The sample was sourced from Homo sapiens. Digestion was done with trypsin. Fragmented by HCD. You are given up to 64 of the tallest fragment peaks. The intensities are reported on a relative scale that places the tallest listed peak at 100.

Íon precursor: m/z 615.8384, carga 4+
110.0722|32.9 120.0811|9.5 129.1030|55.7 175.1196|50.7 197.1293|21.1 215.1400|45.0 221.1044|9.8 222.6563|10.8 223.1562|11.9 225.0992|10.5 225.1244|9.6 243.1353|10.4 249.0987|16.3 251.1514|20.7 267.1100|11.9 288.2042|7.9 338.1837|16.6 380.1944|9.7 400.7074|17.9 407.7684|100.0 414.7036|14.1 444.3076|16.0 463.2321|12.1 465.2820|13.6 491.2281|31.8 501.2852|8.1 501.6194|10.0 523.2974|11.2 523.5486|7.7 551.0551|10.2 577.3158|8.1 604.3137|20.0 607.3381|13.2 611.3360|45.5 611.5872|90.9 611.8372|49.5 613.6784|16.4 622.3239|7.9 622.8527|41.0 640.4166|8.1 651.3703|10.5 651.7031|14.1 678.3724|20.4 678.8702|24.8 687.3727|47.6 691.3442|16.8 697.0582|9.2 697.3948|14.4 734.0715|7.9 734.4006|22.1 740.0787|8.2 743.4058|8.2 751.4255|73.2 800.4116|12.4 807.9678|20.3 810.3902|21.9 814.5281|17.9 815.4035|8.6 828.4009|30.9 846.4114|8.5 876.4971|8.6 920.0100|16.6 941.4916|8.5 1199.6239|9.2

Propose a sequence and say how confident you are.
ELEHLSHIKESVEDKLELRR
Match confidence: near certain

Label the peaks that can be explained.
407.77 (y6++) | 611.59 (parent-NH3++++) | 751.43 (y12++) | 175.12 (y1+) | 611.84 (parent-NH3++++ M+1) | 687.37 (y11++) | 611.34 (parent-H2O++++) | 215.14 (a2+) | 622.85 (y10++) | 110.07 (imm H) | 491.23 (b4-H2O+) | 828.40 (b7-H2O+) | 678.87 (y11-NH3++) | 251.15 (internal HL) | 678.37 (y11-H2O++) | 807.97 (y13++) | 604.31 (b5-H2O+) | 814.53 (y6+) | 691.34 (b6-H2O+) | 920.01 (y15++) | 338.18 (internal HLS) | 613.68 (y15+++) | 249.10 (internal EH-H2O) | 444.31 (y3+) | 697.39 (y17+++ M+1) | 651.70 (y16+++ M+1) | 414.70 (b7-H2O++) | 465.28 (y7++) | 223.16 (internal HL-CO) | 267.11 (internal EH) | 222.66 (y3++) | 651.37 (y16+++) | 225.10 (internal SH) | 243.14 (b2+) | 501.62 (y12+++ M+1) | 380.19 (internal LEH) | 225.12 (b2-H2O+) | 697.06 (y17+++) | 1199.62 (b10-NH3+) | 815.40 (b14-NH3++) | 876.50 (y14++) | 941.49 (b8-H2O+) | 846.41 (b7+) | 740.08 (y18+++) | 501.29 (y12+++) | 622.32 (b5+)

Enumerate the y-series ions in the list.
y1, y3, y6, y7, y10, y11, y12, y13, y14, y15, y16, y17 and y18.

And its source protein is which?
THO complex subunit 7 (THOC7, Q6I9Y2), residues 145 to 164.

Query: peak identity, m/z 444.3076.
The peak at m/z 444.3076 is assigned to y3+, which represents the last 3 residues (LRR), charge 1+.